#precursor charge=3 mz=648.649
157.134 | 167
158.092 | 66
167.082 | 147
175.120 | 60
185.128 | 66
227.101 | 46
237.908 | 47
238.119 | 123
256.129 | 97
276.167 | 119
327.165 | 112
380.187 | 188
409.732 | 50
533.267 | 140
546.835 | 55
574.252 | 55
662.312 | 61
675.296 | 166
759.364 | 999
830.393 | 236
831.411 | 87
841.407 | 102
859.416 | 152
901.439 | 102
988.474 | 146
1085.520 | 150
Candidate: AIKGSADDTPSAAPEQETR
Match probability: 99%
Modifications: none | Chemical formula: C79H130N24O33 | Intensity explained: 84% | Bonds covered: 10 of 18 | Source protein: Large ribosomal subunit protein uL23c (MRPL23, A0ABF7PHG0)
Annotated peaks: {"759.364": "y6", "830.393": "y7", "380.187": "y6 2+", "157.134": "a2", "859.416": "b9", "1085.520": "y10", "988.474": "y9", "533.267": "y4", "238.119": "internal PSA-H2O", "276.167": "y2", "327.165": "internal PSAA", "841.407": "b9-H2O", "901.439": "y8", "256.129": "internal PSA", "185.128": "b2", "158.092": "y1-NH3", "662.312": "y5", "175.120": "y1", "227.101": "internal PE"}

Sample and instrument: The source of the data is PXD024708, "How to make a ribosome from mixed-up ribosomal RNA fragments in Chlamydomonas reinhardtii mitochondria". Origin (species): Chlamydomonas reinhardtii. Methanol/ammonium acetate precipitation, DTT reduction, iodoacetamide alkylation, trypsin digestion; nanoLC (C18, 160 min gradient) on Q Exactive Plus, positive mode DDA, HCD top10. The sample was digested using trypsin.